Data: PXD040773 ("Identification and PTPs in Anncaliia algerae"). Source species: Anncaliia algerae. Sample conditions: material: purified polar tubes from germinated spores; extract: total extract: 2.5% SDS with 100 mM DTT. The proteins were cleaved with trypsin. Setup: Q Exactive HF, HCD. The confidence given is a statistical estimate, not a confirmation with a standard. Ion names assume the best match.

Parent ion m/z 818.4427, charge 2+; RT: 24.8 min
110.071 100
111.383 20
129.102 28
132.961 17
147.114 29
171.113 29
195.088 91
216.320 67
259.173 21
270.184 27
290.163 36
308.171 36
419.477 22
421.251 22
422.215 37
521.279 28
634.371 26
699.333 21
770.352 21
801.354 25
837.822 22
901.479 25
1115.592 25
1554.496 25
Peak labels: 110.071 = imm(H); 129.102 = y1-H2O; 147.114 = y1; 171.113 = internal-GL; 195.088 = b2; 290.163 = b3-H2O; 308.171 = b3; 422.215 = b4; 521.279 = b5; 634.371 = b6; 901.479 = y8; 1115.592 = y10
Best match: HGLNVITGNIQDNIK
Assignment confidence: very high
Chemical formula: C70H118N22O23 | Backbone bonds with an ion: 7 of 14 | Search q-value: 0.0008 | Protein's organism: Anncaliia algerae